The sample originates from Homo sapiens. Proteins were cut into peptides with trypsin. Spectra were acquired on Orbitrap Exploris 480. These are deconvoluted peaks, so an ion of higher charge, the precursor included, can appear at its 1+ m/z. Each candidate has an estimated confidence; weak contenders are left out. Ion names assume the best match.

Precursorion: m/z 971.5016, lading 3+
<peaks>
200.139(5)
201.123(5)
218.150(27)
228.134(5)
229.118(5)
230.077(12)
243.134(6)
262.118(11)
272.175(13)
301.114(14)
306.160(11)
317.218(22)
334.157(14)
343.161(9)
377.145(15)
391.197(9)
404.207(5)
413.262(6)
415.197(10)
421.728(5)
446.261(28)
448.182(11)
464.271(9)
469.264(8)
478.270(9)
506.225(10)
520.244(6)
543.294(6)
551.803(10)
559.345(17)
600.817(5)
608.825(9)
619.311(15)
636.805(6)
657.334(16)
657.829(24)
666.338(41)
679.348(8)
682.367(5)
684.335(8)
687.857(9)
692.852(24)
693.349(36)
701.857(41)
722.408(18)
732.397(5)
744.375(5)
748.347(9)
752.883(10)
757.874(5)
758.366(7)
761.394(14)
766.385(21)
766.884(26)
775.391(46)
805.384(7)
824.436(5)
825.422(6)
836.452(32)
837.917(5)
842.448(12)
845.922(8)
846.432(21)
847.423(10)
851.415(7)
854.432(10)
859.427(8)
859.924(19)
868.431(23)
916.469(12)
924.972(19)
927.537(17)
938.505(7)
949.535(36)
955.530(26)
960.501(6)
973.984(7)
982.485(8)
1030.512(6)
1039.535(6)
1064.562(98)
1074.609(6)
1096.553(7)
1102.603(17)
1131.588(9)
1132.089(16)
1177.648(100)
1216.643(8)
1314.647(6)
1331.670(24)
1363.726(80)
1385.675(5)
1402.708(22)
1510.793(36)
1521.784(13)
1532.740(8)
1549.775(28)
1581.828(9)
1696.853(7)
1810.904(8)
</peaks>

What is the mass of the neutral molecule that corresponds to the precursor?
From (m/z − 1.00728) × 3 we get 2911.483 Da.

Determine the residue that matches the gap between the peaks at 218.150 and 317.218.
Spacing 99.068 -> valine (V), residue mass 99.068.

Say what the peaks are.
y(2)-H2O 200.139 | y(2)-NH3 201.123 | y(2) 218.150 | internal-LN 228.134 | internal-LD 229.118 | internal-ND 230.077 | internal-LE 243.134 | internal-FN 262.118 | internal-NDA 301.114 | internal-FW-CO 306.160 | y(3) 317.218 | internal-FW 334.157 | internal-DLN 343.161 | internal-FND 377.145 | internal-LNY 391.197 | b(3) 413.262 | internal-WLD 415.197 | b(8)++ 421.728 | y(4) 446.261 | internal-FNDA 448.182 | b(9)-H2O++ 469.264 | b(9)++ 478.270 | internal-DLNY 506.225 | b(10)-NH3++ 543.294 | b(10)++ 551.803 | y(5) 559.345 | b(11)++ 608.825 | b(12)-H2O++ 657.334 | b(12)-NH3++ 657.829 | b(12)++ 666.338 | y(11)++ 682.367 | b(13)-H2O++ 692.852 | b(13)-NH3++ 693.349 | b(13)++ 701.857 | y(6) 722.408 | b(14)-H2O++ 766.385 | b(14)-NH3++ 766.884 | b(14)++ 775.391 | b(8)-H2O 824.436 | b(8)-NH3 825.422 | y(7) 836.452 | b(8) 842.448 | b(15)-H2O++ 859.427 | b(15)-NH3++ 859.924 | b(15)++ 868.431 | b(16)++ 924.972 | a(9) 927.537 | b(9)-NH3 938.505 | y(8) 949.535 | b(9) 955.530 | b(17)++ 982.485 | b(18)-NH3++ 1030.512 | y(9) 1064.562 | a(10) 1074.609 | b(10) 1102.603 | y(10) 1177.648 | b(11) 1216.643 | b(12)-NH3 1314.647 | b(12) 1331.670 | y(11) 1363.726 | b(13)-NH3 1385.675 | b(13) 1402.708 | y(12) 1510.793 | a(14) 1521.784 | b(14)-NH3 1532.740 | b(14) 1549.775 | y(13) 1581.828 | y(14) 1696.853 | y(15) 1810.904

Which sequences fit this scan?
QKRPSSGTIFNDAFWLDLNYLEVAK
Conf.: 99%

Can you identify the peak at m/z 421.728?
Ion b(8)++ is the peak at m/z 421.728: the first 8 residues (QKRPSSGT), charge 2+.

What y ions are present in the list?
y2, y3, y4, y5, y6, y7, y8, y9, y10, y11, y12, y13, y14 and y15.

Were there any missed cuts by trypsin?
Cleavage did not occur after K2; the total is 1.

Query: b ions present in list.
b3, b8, b9, b10, b11, b12, b13, b14, b15, b16 and b17.